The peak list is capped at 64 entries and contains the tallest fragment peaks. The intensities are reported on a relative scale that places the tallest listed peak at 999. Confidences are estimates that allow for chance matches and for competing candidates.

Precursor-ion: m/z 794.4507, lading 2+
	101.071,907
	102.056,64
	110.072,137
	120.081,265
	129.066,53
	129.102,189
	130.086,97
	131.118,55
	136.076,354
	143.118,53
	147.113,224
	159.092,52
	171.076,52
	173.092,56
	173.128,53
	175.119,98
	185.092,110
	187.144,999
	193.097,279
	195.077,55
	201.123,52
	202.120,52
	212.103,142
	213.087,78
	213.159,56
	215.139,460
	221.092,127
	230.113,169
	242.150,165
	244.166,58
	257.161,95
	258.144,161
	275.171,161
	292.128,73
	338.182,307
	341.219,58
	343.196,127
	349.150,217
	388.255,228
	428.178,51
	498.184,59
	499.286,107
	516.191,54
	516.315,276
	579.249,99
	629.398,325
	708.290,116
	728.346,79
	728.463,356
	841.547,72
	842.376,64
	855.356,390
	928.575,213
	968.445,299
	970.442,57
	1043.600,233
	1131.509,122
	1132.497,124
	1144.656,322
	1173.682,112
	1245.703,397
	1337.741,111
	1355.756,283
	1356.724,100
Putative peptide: TLQTTDSIVLQIQK
Conf.: 99%
Other contenders: -
Modifications: none
Formula: C69H122N18O24
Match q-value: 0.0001
Observed mass: 1586.887 Da
Labelled peaks: 101.071 = immonium Q | 129.102 = y1-H2O | 130.086 = y1-NH3 | 147.113 = y1 | 173.128 = internal-SI-CO | 187.144 = a2 | 201.123 = internal-SI | 202.120 = internal-QT-CO | 212.103 = internal-QT-H2O | 213.159 = internal-IV | 215.139 = b2 | 230.113 = internal-QT | 242.150 = internal-LQ | 257.161 = y2-H2O | 258.144 = y2-NH3 | 275.171 = y2 | 341.219 = internal-VLQ | 343.196 = b3 | 388.255 = y3 | 499.286 = y4-NH3 | 516.315 = y4 | 629.398 = y5 | 728.463 = y6 | 841.547 = y7 | 928.575 = y8 | 1043.600 = y9 | 1144.656 = y10 | 1245.703 = y11 | 1355.756 = y12-H2O | 1356.724 = y12-NH3

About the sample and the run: The sample material stems from Danio rerio. 25 larval heads lysed in LYSE buffer with beads and sonication; iST kit (PreOmics) digestion; C18 nano-LC (Ultimate 3000 RSLCnano) on Q Exactive, HCD; MaxQuant label-free quantification. Sample details: material: larval heads. Cleavage enzyme: trypsin. The spectra were recorded on Q Exactive. Where isotope peaks gave a fragment's charge, it was converted to its singly charged m/z.